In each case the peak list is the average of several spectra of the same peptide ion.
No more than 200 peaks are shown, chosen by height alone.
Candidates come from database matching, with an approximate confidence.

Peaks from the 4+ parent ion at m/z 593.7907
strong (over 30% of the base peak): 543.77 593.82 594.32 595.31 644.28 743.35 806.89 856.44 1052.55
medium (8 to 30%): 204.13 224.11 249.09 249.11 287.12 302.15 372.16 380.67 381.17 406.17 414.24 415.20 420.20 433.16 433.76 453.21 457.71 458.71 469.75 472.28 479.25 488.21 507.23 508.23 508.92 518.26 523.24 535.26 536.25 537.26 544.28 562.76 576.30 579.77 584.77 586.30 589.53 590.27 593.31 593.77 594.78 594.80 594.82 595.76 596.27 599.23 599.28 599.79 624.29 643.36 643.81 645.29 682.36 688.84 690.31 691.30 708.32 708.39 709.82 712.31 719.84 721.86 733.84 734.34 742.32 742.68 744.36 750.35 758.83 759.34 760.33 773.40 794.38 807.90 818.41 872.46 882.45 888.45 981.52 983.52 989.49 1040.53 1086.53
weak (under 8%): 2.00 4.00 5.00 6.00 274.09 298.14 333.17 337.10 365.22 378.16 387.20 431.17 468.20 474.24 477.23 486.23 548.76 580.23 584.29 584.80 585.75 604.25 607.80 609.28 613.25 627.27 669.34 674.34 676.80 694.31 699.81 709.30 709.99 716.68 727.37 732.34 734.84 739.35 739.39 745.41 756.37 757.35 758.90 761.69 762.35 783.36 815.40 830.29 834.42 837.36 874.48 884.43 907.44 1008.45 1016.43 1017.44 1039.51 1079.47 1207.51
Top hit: AHQAQHSPGMIQETIVHSSGEK [high, 99%]
Calculated mass: 2371.1339 Da
Matched intensity: 38%
Bonds covered: 14 of 21
Order not shown by the fragments: A1-Q5, H6-S7, P8-G9, G20-E21
Interpreted peaks:
mz,ion
274.09,internal SGE
302.15,internal GMI
333.17,y3
372.16,b7-NH3^2+
380.67,b7^2+
381.17,b7^2+ 13C
420.20,y4
457.71,b9^2+
479.25,y9^2+
507.23,y5
508.23,y5 13C
523.24,b10^2+
535.26,y10-NH3^2+
536.25,b5
537.26,b5 13C
543.77,y10^2+
544.28,y10^2+ 13C
579.77,b11^2+
589.53,parent-NH3^4+
593.77,parent^4+
599.28,y11-NH3^2+
599.79,y11-NH3^2+ 13C
607.80,y11^2+
627.27,y6-NH3
643.81,b12^2+
644.28,y6
645.29,y6 13C
699.81,b13-NH3^2+
708.32,b13^2+
732.34,a7
742.32,b7-H2O
742.68,b21^3+
743.35,y7
744.36,y7 13C
750.35,b14-NH3^2+
758.83,b14^2+
759.34,b14^2+ 13C
760.33,b7
806.89,y15^2+
815.40,b15^2+
856.44,y8
1086.53,y10

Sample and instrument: Taxonomy: Zea mays. Peptides were fragmented with CID.